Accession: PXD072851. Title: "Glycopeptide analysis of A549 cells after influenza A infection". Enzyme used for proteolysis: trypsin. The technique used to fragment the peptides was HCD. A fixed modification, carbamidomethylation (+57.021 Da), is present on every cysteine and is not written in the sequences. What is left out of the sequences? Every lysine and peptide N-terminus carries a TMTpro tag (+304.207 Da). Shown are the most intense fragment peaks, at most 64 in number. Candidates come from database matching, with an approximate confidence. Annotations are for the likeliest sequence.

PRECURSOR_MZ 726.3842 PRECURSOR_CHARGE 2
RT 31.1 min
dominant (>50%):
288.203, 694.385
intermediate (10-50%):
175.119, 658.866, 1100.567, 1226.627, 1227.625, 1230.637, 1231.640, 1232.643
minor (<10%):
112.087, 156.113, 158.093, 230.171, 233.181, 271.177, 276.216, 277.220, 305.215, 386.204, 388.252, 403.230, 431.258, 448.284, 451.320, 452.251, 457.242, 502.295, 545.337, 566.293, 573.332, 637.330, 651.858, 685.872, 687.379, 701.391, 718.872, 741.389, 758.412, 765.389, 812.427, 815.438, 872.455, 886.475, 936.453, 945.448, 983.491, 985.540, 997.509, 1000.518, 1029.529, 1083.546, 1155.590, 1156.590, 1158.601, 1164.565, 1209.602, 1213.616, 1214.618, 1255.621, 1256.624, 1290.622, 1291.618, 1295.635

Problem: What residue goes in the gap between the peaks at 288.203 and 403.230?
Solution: Subtraction gives 115.027, which matches the residue mass of aspartate (D) (115.027).

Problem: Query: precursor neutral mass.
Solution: From (m/z − 1.00728) × 2 we get 1450.754 Da.

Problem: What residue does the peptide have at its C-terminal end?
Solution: R (arginine).

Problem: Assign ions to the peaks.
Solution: y1 = 175.119 | y2 = 288.203 | y3 = 403.230 | y6 = 687.379 | y7 = 815.438 | y8 = 886.475 | y9 = 1000.518 | b1 = 452.251 | b2 = 566.293 | b3 = 637.330 | b4 = 765.389 | b6 = 936.453 | b8 = 1164.565 | y1-17 = 158.093 | y2-17 = 271.177 | y3-17 = 386.204 | y9-17 = 983.491 | b2-64 = 502.295 | b3-64 = 573.332 | b4-64 = 701.391 | b5-64 = 758.412 | b6-64 = 872.455 | b7-64 = 985.540 | b8-64 = 1100.567 | p-64^2+ = 694.385 | imm. R-17 = 112.087 | cleaved tag = 305.215

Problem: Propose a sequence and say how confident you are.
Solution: M(+15.99)NAQGNLDLR
Match confidence: 99%